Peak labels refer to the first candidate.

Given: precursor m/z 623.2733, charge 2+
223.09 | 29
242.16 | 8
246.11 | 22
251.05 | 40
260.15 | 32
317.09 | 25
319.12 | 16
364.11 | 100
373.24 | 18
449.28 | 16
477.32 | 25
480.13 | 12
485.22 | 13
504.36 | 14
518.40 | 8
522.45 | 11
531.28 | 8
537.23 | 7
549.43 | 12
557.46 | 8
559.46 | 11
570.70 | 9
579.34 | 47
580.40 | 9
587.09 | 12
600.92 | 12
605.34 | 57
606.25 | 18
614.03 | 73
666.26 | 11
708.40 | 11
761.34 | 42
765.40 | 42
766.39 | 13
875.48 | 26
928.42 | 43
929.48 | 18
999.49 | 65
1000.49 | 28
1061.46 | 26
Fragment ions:
y4 549.43
y6 761.34
y7 875.48
y9 1061.46
b3 242.16
b5 485.22
y4-H2O or y9^2 531.28
prec-H2O^2 614.03
Candidates, best first: {"IAGENPDYHTE": "very strong, 99%"}
Precursor error: +0.9 ppm
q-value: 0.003
Organism: Bacillus subtilis
Cleavage: one end was not made by the enzyme
Residues the ladder does not order: I1-A2, P6-D7, Y8-E11

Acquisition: The origin of the sample is Bacillus subtilis subsp. subtilis str. 168. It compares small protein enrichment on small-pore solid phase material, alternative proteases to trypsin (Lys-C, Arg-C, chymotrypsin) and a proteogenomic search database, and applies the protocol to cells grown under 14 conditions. Conditions of this sample: strain: 168 trp+; material: cells; extract: trypsin digest; method: LTQ Orbitrap Elite, CID. Digested with trypsin. Fragment ions were generated by CID. Fragment masses are of low resolution, good to about 0.5 m/z.